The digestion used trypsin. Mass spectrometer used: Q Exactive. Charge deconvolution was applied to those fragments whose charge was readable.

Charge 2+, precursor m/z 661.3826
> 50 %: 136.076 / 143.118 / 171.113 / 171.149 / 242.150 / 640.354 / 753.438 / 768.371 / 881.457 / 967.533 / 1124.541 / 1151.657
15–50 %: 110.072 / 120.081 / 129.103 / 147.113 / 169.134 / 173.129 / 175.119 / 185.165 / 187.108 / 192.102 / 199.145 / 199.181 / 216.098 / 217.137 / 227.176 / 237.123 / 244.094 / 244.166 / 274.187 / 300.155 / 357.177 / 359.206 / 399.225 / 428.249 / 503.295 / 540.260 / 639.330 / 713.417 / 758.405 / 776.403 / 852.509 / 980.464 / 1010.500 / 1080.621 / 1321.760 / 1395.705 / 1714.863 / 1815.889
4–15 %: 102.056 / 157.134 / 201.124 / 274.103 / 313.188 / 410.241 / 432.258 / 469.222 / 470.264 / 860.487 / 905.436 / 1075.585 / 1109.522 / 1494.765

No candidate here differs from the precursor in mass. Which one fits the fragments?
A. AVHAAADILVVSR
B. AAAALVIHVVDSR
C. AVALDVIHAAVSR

C
Matched b and y ions by option: 3 for A, 1 for B and 13 for C.

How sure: high, 99%
Assignments: y6 at 640.354, y9 at 967.533, y7 at 753.438, y11 at 1151.657, b3 at 242.150, b2 at 171.113, a2 at 143.118, y1 at 175.119, y8 at 852.509, precursor at 1321.760, y5 at 503.295, y10 at 1080.621, imm H at 110.072, int(ALD) at 300.155, int(VALD) at 399.225, y4 at 432.258, b5 at 470.264, b8(2+) at 410.241